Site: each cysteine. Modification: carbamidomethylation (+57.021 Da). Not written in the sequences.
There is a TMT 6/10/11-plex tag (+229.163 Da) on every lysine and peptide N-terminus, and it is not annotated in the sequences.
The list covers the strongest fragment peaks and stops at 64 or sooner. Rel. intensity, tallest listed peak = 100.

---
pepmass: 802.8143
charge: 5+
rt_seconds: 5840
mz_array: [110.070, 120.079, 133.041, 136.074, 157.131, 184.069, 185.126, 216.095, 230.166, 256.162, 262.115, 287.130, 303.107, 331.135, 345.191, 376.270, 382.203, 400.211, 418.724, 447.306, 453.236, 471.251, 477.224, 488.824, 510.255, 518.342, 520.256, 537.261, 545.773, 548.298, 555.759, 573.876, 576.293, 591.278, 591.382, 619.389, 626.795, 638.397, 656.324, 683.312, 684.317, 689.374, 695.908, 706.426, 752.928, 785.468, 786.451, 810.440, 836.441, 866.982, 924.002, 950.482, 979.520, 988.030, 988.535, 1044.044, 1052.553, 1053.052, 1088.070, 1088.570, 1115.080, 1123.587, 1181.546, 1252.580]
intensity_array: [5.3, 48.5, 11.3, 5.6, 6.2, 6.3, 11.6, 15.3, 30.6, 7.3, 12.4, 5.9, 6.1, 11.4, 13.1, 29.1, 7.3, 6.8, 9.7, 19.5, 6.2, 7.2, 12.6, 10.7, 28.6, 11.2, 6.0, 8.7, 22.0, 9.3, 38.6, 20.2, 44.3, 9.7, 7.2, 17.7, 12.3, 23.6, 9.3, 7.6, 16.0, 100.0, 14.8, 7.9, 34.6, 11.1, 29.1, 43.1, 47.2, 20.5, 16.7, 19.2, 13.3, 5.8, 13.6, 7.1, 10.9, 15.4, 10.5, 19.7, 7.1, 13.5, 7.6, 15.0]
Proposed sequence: SCVLFNCAALASQIAAEQNLDNDEGLKTAAK [0.99]
Elemental formula: C163[13C]12H288N43[15N]3O56S2 | Monoisotopic mass: 4009.0857 Da | Mass error: -12.6 ppm | Matched intensity: 74% | Bond coverage: 23 of 30 | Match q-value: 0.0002
Fragment ions: 376.270: y1 | 447.306: y2 | 518.342: y3 | 619.389: y4 | 488.824: y5++ | 573.876: y7++ | 638.397: y8++ | 695.908: y9++ | 752.928: y10++ | 810.440: y11++ | 866.982: y12++ | 924.002: y13++ | 988.030: y14++ | 1052.553: y15++ | 1088.070: y16++ | 1123.587: y17++ | 477.224: b2 | 576.293: b3 | 689.374: b4 | 836.441: b5 | 950.482: b6 | 1181.546: b8 | 1252.580: b9 | 979.520: y14-NH3++ | 1044.044: y15-NH3++ | 1115.080: y17-NH3++ | 548.298: a3 | 157.131: int(AL-CO) | 185.126: int(AL) | 216.095: int(SQ) | 256.162: int(AAL) | 262.115: int(FN) | 287.130: int(ASQ) | 303.107: int(CAA) | 400.211: int(LASQ) | 120.079: imm F | 133.041: imm C(cam) | 230.166: cleaved tag | 988.535: y14++ isotope | 1053.052: y15++ isotope | 1088.570: y16++ isotope

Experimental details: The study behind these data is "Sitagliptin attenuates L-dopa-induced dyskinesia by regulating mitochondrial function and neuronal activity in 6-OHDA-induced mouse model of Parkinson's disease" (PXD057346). This one is from Mus musculus. Sample conditions: run type: fraction series; material: striatum; mixed conditions: vehicle + L-dopa and sitagliptin + L-dopa; fraction: fraction 09. Proteins were proteolysed with trypsin. Fragment spectra were generated by HCD and measured on Orbitrap Exploris 240.